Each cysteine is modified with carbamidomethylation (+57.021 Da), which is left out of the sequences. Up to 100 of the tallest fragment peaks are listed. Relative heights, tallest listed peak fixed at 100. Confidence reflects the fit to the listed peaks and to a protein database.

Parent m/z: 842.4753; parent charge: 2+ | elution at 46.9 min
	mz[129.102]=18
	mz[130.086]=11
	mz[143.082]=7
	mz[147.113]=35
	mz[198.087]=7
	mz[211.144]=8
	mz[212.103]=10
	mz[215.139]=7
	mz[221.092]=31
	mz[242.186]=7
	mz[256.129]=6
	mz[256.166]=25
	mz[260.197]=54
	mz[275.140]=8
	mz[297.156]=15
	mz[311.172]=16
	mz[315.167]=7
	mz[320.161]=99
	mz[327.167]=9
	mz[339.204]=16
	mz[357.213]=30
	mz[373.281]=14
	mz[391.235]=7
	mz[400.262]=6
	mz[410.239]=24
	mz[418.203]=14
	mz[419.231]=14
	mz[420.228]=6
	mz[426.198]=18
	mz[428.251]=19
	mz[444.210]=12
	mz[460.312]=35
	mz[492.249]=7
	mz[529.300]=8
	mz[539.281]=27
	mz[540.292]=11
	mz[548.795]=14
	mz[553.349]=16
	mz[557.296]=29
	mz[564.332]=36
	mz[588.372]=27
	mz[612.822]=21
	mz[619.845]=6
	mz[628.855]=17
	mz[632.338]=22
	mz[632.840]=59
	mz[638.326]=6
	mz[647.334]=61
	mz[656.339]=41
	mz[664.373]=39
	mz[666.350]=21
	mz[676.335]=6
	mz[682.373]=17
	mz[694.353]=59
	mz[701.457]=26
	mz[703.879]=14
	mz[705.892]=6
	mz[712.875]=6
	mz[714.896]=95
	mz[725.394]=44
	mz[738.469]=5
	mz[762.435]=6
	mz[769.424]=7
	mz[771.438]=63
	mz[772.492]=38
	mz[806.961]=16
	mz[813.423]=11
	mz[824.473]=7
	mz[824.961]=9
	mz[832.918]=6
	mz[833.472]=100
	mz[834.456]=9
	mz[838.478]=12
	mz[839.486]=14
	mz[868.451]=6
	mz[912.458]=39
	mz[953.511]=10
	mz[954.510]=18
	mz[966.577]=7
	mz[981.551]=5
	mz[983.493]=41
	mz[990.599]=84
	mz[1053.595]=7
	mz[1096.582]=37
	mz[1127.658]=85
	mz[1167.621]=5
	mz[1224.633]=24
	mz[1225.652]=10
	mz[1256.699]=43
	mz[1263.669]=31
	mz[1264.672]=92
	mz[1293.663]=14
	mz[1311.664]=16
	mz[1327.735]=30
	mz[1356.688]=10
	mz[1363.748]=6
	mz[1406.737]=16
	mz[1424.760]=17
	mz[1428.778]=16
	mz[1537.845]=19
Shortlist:
* AALTAEHFAALQSLLK (very strong, 99%)
Calculated monoisotopic mass: 1682.9356 Da | Mass error: +0.3 ppm | Intensity explained: 67%
Peak labels: y1 at 147.113, y2 at 260.197, y3 at 373.281, y4 at 460.312, y5 at 588.372, y6 at 701.457, y7 at 772.492, y9 at 990.599, y10 at 1127.658, y10²⁺ at 564.332, y11 at 1256.699, y11²⁺ at 628.855, y12 at 1327.735, y12²⁺ at 664.373, y13 at 1428.778, y13²⁺ at 714.896, y14²⁺ at 771.438, y15²⁺ at 806.961, b2 at 143.082, b3 at 256.166, b4 at 357.213, b5 at 428.251, b6 at 557.296, b7 at 694.353, b9 at 912.458, b10 at 983.493, b10²⁺ at 492.249, b11 at 1096.582, b11²⁺ at 548.795, b12 at 1224.633, b12²⁺ at 612.822, b13 at 1311.664, b13²⁺ at 656.339, b14 at 1424.760, b14²⁺ at 712.875, b15 at 1537.845, b15²⁺ at 769.424, y1-H2O at 129.102, y1-NH3 at 130.086, y2-H2O at 242.186, y11-H2O²⁺ at 619.845, y13-H2O²⁺ at 705.892, y14-H2O²⁺ at 762.435, b4-H2O at 339.204, b5-H2O at 410.239, b6-H2O at 539.281, b7-H2O at 676.335, b13-H2O at 1293.663, b13-H2O²⁺ at 647.334, b14-H2O at 1406.737, b14-H2O²⁺ at 703.879, a6 at 529.300, precursor-H2O²⁺ at 833.472, int LT at 215.139

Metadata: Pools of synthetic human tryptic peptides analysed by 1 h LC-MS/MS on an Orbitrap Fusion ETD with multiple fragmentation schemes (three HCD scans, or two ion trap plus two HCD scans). Sample details: run type: standard. Fragmentation used: HCD. Sample: chemically synthesised peptides.